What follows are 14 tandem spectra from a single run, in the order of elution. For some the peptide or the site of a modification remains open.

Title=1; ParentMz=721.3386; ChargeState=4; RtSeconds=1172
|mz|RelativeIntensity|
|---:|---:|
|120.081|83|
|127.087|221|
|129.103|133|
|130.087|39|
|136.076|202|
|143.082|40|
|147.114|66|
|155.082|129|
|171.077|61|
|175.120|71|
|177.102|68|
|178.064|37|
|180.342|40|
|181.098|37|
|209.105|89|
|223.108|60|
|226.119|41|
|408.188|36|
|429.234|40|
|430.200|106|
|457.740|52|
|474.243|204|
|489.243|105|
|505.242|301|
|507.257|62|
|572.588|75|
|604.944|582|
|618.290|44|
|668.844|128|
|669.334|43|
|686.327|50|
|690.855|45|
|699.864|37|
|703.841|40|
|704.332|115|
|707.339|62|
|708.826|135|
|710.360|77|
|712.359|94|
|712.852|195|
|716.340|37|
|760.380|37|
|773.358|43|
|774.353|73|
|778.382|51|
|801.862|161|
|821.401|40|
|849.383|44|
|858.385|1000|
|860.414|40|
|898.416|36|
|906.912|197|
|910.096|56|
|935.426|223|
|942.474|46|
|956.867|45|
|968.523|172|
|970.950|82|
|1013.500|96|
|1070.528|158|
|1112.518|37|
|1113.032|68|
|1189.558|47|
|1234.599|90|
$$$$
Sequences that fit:
#1 GPPGPMGPPGLAGPPGESGREGAP(ox)GAEGSP(ox)GR (confidence 35%)
Ions assigned: [(127.087, "a2"), (155.082, "b2"), (175.120, "y1"), (430.200, "y9++"), (489.243, "y5"), (618.290, "y6"), (708.826, "y15++"), (773.358, "y16++"), (801.862, "y17++"), (910.096, "y30+++")]

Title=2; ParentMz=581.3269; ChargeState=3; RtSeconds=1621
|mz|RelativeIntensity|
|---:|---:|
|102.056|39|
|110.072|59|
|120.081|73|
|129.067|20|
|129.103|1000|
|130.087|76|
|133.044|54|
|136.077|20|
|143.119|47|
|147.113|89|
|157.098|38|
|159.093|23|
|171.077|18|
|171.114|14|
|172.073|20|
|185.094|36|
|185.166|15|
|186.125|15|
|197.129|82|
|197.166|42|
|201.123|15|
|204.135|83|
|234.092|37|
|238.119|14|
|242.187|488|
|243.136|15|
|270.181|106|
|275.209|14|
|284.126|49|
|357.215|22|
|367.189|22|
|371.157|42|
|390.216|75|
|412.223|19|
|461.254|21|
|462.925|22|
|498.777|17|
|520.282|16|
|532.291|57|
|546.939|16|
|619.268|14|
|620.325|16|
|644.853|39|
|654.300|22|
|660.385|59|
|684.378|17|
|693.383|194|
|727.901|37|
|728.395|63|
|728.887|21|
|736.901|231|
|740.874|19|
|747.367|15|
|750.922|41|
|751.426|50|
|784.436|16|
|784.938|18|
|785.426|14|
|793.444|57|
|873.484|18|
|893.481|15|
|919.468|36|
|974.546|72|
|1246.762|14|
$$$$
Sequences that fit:
#1 (cam)-VLSPADKTNVKAAWGK (confidence 90%)
Share of listed intensity explained: 76%; From protein: Hemoglobin subunit alpha (HBA1, P69905); Location: 2-17; Residues whose order the peaks leave open: A5-K7, N9-V10
Ions assigned: [(129.103, "a1"), (130.087, "y1-NH3"), (147.113, "y1"), (157.098, "b1"), (159.093, "immonium W"), (185.094, "int SP"), (186.125, "y2-H2O"), (201.123, "int LS"), (204.135, "y2"), (242.187, "a2"), (270.181, "b2"), (284.126, "int PAD"), (357.215, "b3"), (371.157, "int SPAD"), (390.216, "y3"), (412.223, "int PADK"), (461.254, "y4"), (532.291, "y5"), (644.853, "y12++"), (660.385, "y6"), (684.378, "y13-H2O++"), (693.383, "y13++"), (727.901, "y14-H2O++"), (728.395, "y14-NH3++"), (736.901, "y14++"), (784.436, "y15-H2O++"), (784.938, "y15-NH3++"), (793.444, "y15++"), (873.484, "y8"), (974.546, "y9")]

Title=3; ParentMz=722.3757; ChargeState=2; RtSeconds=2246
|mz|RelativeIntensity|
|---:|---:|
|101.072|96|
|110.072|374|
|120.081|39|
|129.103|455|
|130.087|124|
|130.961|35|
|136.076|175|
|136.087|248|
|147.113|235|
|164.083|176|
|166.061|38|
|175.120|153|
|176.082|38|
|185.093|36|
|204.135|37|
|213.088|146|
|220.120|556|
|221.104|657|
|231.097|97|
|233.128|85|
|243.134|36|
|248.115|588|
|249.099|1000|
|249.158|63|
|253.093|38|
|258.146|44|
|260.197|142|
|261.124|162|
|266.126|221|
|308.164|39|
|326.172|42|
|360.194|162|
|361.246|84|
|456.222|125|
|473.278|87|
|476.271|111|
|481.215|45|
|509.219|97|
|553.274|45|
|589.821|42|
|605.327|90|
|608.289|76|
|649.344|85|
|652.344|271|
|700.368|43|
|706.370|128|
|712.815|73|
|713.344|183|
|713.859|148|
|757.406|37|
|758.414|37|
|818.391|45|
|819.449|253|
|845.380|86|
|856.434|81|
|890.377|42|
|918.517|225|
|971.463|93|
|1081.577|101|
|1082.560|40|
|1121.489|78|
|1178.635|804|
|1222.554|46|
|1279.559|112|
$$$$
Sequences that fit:
#1 QHPYVLTEDTLK (confidence 99%)
Share of listed intensity explained: 61%; From protein: Collagen alpha-3(VI) chain (COL6A3, P12111); Location: 1920-1931; Termini: one end was not made by the enzyme; Residues whose order the peaks leave open: Q1-H2, T7-E8
Ions assigned: [(101.072, "a1"), (110.072, "immonium H"), (129.103, "y1-H2O"), (130.087, "y1-NH3"), (136.076, "immonium Y"), (147.113, "y1"), (213.088, "int TE-H2O"), (231.097, "int TE"), (233.128, "int PY-CO"), (248.115, "b2-H2O"), (249.099, "b2-NH3"), (260.197, "y2"), (261.124, "int PY"), (266.126, "b2"), (360.194, "int PYV"), (361.246, "y3"), (473.278, "int PYVL"), (476.271, "y4"), (509.219, "b4-NH3"), (589.821, "y10++"), (608.289, "b5-NH3"), (649.344, "y11-H2O++"), (706.370, "y6"), (819.449, "y7"), (918.517, "y8"), (1081.577, "y9"), (1178.635, "y10")]

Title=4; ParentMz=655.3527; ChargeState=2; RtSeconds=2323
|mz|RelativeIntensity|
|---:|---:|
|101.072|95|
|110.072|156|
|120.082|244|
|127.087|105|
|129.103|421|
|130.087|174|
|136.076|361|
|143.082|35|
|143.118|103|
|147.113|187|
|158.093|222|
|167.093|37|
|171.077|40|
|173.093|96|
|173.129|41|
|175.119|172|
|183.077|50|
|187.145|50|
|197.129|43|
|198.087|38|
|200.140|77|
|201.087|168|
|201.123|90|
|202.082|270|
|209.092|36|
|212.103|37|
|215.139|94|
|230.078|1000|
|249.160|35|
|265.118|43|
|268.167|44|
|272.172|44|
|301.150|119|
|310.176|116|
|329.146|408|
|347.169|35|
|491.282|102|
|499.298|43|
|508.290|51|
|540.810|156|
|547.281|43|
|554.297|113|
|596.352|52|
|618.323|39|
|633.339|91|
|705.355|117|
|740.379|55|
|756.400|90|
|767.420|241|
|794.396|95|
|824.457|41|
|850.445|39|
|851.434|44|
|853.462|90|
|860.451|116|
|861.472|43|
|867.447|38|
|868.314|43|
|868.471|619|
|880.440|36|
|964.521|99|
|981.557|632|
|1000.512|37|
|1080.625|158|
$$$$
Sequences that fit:
#1 (cam)-GDVLTGRPFYK (confidence 70%)
Ions assigned: [(120.082, "immonium F"), (129.103, "y1-H2O"), (130.087, "y1-NH3"), (136.076, "immonium Y"), (147.113, "y1"), (187.145, "int LT-CO"), (197.129, "int LT-H2O"), (202.082, "a2"), (215.139, "int LT"), (230.078, "b2"), (301.150, "a3"), (310.176, "y2"), (329.146, "b3"), (491.282, "y8++"), (540.810, "y9++"), (554.297, "y4"), (756.400, "b7"), (767.420, "y6"), (850.445, "y7-H2O"), (851.434, "y7-NH3"), (853.462, "b8"), (868.471, "y7"), (964.521, "y8-NH3"), (981.557, "y8"), (1000.512, "b9"), (1080.625, "y9")]

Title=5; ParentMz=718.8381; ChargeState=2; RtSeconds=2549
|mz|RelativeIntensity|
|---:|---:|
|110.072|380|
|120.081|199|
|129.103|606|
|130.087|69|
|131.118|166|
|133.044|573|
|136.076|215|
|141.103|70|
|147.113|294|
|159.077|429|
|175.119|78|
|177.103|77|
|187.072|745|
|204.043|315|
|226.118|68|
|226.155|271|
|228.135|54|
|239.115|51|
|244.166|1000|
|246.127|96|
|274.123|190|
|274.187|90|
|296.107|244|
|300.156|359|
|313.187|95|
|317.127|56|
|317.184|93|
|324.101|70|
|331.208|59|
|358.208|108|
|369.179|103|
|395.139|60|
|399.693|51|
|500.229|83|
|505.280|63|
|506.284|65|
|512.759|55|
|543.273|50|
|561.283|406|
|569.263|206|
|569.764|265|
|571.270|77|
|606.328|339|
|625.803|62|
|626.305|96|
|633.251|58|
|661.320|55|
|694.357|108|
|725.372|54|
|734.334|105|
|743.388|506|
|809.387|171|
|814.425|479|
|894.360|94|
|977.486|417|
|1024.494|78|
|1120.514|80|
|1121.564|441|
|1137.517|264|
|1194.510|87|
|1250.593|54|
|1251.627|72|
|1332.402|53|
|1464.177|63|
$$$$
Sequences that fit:
#1 DALC(cam)YAHTFNPK (confidence 99%)
Share of listed intensity explained: 71%; From protein: Cytosol aminopeptidase (LAP3, P28838); Location: 373-384; Termini: one end was not made by the enzyme; Residues whose order the peaks leave open: none
Ions assigned: [(110.072, "immonium H"), (120.081, "immonium F"), (129.103, "y1-H2O"), (130.087, "y1-NH3"), (133.044, "immonium C(cam)"), (136.076, "immonium Y"), (147.113, "y1"), (159.077, "a2"), (187.072, "b2"), (226.155, "y2-H2O"), (239.115, "int HT"), (244.166, "y2"), (246.127, "int LC(cam)-CO"), (274.123, "int LC(cam)"), (296.107, "int C(cam)Y-CO"), (300.156, "b3"), (324.101, "int C(cam)Y"), (358.208, "y3"), (395.139, "int C(cam)YA"), (500.229, "int HTFN"), (505.280, "y4"), (569.263, "y9++"), (569.764, "y9++ isotope"), (606.328, "y5"), (625.803, "y10++"), (661.320, "y11++"), (725.372, "y6-H2O"), (743.388, "y6"), (814.425, "y7"), (977.486, "y8"), (1137.517, "y9"), (1250.593, "y10")]

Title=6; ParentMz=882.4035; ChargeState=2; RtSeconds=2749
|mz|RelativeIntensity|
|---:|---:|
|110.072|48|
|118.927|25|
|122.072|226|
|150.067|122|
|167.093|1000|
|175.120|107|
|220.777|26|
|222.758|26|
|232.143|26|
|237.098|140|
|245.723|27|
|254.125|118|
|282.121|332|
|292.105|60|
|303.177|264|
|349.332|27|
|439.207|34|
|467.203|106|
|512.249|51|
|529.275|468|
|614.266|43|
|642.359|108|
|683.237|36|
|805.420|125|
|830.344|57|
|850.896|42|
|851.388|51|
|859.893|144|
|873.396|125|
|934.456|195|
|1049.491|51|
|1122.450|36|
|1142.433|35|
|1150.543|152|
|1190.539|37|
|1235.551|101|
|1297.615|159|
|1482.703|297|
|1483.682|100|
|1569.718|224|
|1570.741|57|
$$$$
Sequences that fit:
#1 (cam)-HSGQFTDEYLPEQR (confidence 50%)
#2 H(cam)SGQFTDEYLPEQR (confidence 40%)
The peaks do not settle the modification site.
From protein: Nidogen-2 (NID2, Q14112); Location: 1344-1357
Ions assigned, assuming the first: [(110.072, "immonium H"), (167.093, "a1"), (175.120, "y1"), (254.125, "a2"), (282.121, "b2"), (303.177, "y2"), (439.207, "a4"), (467.203, "b4"), (512.249, "y4-NH3"), (529.275, "y4"), (614.266, "b5"), (642.359, "y5"), (805.420, "y6"), (830.344, "b7"), (873.396, "precursor-H2O++"), (934.456, "y7"), (1049.491, "y8"), (1122.450, "b9"), (1150.543, "y9"), (1235.551, "b10"), (1297.615, "y10"), (1482.703, "y12"), (1569.718, "y13")]

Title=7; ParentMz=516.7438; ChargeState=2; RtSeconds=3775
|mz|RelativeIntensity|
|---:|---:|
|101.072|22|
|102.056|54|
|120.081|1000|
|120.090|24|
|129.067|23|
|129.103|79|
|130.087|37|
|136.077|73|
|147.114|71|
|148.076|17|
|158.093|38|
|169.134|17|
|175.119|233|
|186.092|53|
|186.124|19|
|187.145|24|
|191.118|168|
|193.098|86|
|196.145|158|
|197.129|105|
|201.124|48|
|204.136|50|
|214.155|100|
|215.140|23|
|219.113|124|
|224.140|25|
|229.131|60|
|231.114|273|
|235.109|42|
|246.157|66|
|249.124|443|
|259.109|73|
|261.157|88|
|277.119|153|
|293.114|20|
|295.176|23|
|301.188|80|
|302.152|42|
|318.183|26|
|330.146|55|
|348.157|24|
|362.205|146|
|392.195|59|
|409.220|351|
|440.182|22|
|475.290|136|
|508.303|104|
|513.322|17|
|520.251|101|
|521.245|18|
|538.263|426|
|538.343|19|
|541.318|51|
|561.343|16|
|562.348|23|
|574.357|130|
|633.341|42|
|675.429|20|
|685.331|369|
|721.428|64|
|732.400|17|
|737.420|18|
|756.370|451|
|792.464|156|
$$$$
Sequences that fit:
#1 EFAFEYAR (confidence 99%)
Share of listed intensity explained: 64%; From protein: Isocitrate dehydrogenase [NAD] subunit alpha, mitochondrial (IDH3A, P50213); Location: 181-188; Termini: one end was not made by the enzyme; Residues whose order the peaks leave open: E1-F2
Ions assigned: [(102.056, "a1"), (120.081, "immonium F"), (136.077, "immonium Y"), (158.093, "y1-NH3"), (175.119, "y1"), (191.118, "int FA-CO"), (219.113, "int FA"), (229.131, "y2-NH3"), (235.109, "int YA"), (246.157, "y2"), (249.124, "a2"), (259.109, "b2-H2O"), (277.119, "b2"), (293.114, "int EY"), (330.146, "b3-H2O"), (348.157, "b3"), (392.195, "y3-NH3"), (409.220, "y3"), (440.182, "int FEY"), (520.251, "y4-H2O"), (538.263, "y4"), (685.331, "y5"), (756.370, "y6")]

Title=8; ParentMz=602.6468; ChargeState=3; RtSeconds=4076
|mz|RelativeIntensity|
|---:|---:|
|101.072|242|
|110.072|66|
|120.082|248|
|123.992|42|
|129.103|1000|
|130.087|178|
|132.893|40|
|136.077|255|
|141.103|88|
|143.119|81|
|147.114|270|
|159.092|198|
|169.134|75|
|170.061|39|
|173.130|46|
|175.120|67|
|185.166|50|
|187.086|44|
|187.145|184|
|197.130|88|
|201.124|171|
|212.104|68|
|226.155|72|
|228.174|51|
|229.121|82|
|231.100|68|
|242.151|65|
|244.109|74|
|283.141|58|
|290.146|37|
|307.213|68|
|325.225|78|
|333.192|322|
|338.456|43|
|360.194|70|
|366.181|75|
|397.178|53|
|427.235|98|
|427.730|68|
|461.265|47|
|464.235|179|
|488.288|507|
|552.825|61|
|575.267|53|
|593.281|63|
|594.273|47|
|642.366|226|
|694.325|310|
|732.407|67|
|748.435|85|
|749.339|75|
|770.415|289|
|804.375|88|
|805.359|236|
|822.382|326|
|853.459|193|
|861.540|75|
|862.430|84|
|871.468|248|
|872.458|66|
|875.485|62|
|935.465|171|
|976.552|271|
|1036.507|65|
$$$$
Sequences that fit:
#1 KPVYPGQTLQTEMWK (confidence 99%)
Share of listed intensity explained: 71%; From protein: Peroxisomal multifunctional enzyme type 2 (HSD17B4, P51659); Location: 565-579; Termini: one end was not made by the enzyme; Residues whose order the peaks leave open: K1-P2, P5-G6
Ions assigned: [(101.072, "immonium Q"), (129.103, "y1-H2O"), (130.087, "y1-NH3"), (136.077, "immonium Y"), (147.114, "y1"), (159.092, "immonium W"), (169.134, "int PV-CO"), (197.130, "int PV"), (226.155, "b2"), (231.100, "int TE"), (242.151, "int LQ"), (283.141, "int PGQ"), (307.213, "b3-H2O"), (325.225, "b3"), (333.192, "y2"), (360.194, "int PVY"), (427.235, "b8-H2O++"), (427.730, "b8-NH3++"), (464.235, "y3"), (488.288, "b4"), (575.267, "y4-H2O"), (593.281, "y4"), (642.366, "b6"), (694.325, "y5"), (770.415, "b7"), (804.375, "y6-H2O"), (805.359, "y6-NH3"), (822.382, "y6"), (853.459, "b8-H2O"), (871.468, "b8"), (935.465, "y7"), (1036.507, "y8")]

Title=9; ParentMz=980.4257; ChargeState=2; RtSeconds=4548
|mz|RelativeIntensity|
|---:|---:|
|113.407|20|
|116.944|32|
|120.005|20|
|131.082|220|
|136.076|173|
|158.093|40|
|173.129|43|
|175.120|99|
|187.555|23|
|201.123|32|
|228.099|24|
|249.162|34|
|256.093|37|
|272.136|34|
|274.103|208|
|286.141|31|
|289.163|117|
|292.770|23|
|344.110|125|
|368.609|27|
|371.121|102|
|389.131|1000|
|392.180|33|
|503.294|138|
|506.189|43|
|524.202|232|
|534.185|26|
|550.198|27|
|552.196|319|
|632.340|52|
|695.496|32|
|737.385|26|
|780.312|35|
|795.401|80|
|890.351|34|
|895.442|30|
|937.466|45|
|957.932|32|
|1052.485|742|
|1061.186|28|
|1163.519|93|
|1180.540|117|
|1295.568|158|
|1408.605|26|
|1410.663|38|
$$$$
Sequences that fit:
#1 (cam)-TDDYLDQPC(cam)YETINR (confidence 70%)
#2 TD(cam)DYLDQPC(cam)YETINR (confidence 5%)
The peaks do not settle the modification site.
Ions assigned, assuming the first: [(131.082, "a1"), (136.076, "immonium Y"), (158.093, "y1-NH3"), (175.120, "y1"), (256.093, "b2-H2O"), (272.136, "y2-NH3"), (274.103, "b2"), (289.163, "y2"), (371.121, "b3-H2O"), (389.131, "b3"), (392.180, "int DYL"), (503.294, "y4"), (524.202, "a4"), (534.185, "b4-H2O"), (550.198, "int PC(cam)YE"), (552.196, "b4"), (632.340, "y5"), (780.312, "b6"), (795.401, "y6"), (890.351, "b7-H2O"), (1052.485, "y8"), (1163.519, "y9-NH3"), (1180.540, "y9"), (1295.568, "y10")]

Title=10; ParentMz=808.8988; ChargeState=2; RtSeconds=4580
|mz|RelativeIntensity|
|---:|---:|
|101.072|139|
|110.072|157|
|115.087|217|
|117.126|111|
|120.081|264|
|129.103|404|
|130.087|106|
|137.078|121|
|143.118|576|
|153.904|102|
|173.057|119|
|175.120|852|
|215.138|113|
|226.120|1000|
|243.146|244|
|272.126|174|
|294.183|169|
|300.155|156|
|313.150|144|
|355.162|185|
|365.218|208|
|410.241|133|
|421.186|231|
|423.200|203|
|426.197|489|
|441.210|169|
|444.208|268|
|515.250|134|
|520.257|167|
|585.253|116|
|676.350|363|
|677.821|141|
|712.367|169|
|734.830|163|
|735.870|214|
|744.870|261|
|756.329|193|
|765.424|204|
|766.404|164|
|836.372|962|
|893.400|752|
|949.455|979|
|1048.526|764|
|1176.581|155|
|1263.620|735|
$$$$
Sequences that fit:
#1 AGPQSQVLC(cam)GVVMDR (confidence 99%)
Share of listed intensity explained: 54%; From protein: Alpha-adducin (ADD1, P35611); Location: 517-531; Termini: one end was not made by the enzyme; Residues whose order the peaks leave open: A1-G2, G10-V11, M13-D14
Ions assigned: [(101.072, "a2"), (175.120, "y1"), (226.120, "b3"), (313.150, "int PQS"), (421.186, "y3"), (423.200, "b5-H2O"), (441.210, "b5"), (520.257, "y4"), (676.350, "y6"), (735.870, "y13-H2O++"), (744.870, "y13++"), (836.372, "y7"), (949.455, "y8"), (1048.526, "y9"), (1176.581, "y10"), (1263.620, "y11")]

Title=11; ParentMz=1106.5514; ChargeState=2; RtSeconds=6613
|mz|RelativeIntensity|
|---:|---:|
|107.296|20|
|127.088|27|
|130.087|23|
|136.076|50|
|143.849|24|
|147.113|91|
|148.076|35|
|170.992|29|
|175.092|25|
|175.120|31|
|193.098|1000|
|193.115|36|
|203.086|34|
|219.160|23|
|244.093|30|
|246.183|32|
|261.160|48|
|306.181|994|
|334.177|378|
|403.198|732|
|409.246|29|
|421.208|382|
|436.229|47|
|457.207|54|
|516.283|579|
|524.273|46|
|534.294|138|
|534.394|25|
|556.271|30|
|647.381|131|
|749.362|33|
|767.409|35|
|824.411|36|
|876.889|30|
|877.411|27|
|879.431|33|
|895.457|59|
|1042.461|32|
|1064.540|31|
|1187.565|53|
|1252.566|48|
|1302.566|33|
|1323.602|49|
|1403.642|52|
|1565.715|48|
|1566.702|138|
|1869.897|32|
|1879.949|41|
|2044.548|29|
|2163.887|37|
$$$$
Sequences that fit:
#1 (cam)-YISLIYTNYEAGKDDYVK (confidence 75%)
Ions assigned: [(130.087, "y1-NH3"), (136.076, "immonium Y"), (147.113, "y1"), (193.098, "a1"), (246.183, "y2"), (306.181, "a2"), (334.177, "b2"), (403.198, "b3-H2O"), (409.246, "y3"), (421.208, "b3"), (516.283, "b4-H2O"), (524.273, "y4"), (534.294, "b4"), (647.381, "b5"), (767.409, "y6"), (824.411, "y7"), (895.457, "y8"), (1187.565, "y10"), (1565.715, "y13")]

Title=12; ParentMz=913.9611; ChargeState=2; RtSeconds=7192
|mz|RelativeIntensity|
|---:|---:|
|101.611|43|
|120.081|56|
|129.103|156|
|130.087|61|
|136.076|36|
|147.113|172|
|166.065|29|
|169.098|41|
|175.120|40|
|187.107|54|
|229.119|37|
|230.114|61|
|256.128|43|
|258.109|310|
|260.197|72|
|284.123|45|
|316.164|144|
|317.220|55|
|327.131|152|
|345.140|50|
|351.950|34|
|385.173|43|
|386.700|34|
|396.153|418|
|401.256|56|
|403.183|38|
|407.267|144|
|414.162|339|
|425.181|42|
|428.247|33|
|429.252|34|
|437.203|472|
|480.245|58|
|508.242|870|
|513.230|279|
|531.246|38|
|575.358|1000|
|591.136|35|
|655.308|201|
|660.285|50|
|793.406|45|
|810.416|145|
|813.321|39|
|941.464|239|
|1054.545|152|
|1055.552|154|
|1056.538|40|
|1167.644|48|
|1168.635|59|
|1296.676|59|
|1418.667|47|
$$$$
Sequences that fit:
#1 (carb)-DVSSVELLMNNHQGIK (confidence 85%)
Share of listed intensity explained: 39%; From protein: Spectrin beta chain, non-erythrocytic 1 (SPTBN1, Q01082); Location: 1942-1957; Residues whose order the peaks leave open: D1-V2, S4-V5, N10-Q13
Ions assigned: [(129.103, "y1-H2O"), (130.087, "y1-NH3"), (147.113, "y1"), (230.114, "a2"), (258.109, "b2"), (260.197, "y2"), (317.220, "y3"), (327.131, "b3-H2O"), (345.140, "b3"), (403.183, "int SSVE"), (414.162, "b4-H2O"), (428.247, "y4-NH3"), (513.230, "b5-H2O"), (531.246, "b5"), (660.285, "b6"), (793.406, "y7-NH3"), (810.416, "y7"), (941.464, "y8"), (1054.545, "y9"), (1055.552, "y9 isotope"), (1167.644, "y10"), (1296.676, "y11")]

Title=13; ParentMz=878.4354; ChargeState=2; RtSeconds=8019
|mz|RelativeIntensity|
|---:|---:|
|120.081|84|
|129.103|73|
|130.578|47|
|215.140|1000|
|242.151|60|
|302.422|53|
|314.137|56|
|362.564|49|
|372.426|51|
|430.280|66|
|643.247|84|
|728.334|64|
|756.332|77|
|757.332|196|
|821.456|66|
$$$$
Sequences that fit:
#1 FNDEHIPESPYLVPV (confidence 60%)
Ions assigned: [(120.081, "immonium F"), (215.140, "y2"), (314.137, "int PES"), (643.247, "b5"), (728.334, "a6"), (756.332, "b6")]

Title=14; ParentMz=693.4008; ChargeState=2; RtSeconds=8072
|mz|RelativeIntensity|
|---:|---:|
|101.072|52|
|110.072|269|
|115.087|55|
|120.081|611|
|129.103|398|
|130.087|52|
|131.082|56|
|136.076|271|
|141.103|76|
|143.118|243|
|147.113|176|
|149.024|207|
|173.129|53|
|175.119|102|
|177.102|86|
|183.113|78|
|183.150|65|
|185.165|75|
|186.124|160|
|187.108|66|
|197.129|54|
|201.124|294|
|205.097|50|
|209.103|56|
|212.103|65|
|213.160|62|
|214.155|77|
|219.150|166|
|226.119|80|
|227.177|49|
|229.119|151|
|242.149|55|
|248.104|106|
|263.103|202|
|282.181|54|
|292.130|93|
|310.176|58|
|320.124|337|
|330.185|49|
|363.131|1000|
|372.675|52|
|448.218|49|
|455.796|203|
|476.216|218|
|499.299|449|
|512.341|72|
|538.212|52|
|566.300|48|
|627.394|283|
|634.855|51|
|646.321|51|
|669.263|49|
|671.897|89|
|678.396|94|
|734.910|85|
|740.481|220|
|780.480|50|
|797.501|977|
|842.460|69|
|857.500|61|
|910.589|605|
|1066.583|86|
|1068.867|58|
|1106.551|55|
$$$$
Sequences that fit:
#1 (carb)-GFDILGIKPVQR (confidence 85%)
Share of listed intensity explained: 57%; From protein: Arginine--tRNA ligase, cytoplasmic (RARS1, P54136); Location: 648-659; Residues whose order the peaks leave open: G1-F2, P9-Q11
Ions assigned: [(101.072, "immonium Q"), (120.081, "immonium F"), (175.119, "y1"), (197.129, "int PV"), (201.124, "int DI-CO"), (227.177, "int IL"), (229.119, "int DI"), (248.104, "b2"), (263.103, "int FD"), (363.131, "b3"), (448.218, "a4"), (455.796, "y8++"), (476.216, "b4"), (499.299, "y4"), (512.341, "y9++"), (627.394, "y5"), (646.321, "b6"), (740.481, "y6"), (780.480, "y7-NH3"), (797.501, "y7"), (910.589, "y8")]

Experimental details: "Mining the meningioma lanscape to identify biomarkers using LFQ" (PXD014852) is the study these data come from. The sample comes from Homo sapiens. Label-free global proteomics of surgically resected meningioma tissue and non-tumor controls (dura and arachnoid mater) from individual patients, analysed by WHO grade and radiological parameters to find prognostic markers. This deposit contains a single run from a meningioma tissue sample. Protein digestion was performed with trypsin. MS instrument: Q Exactive | fragmentation: HCD.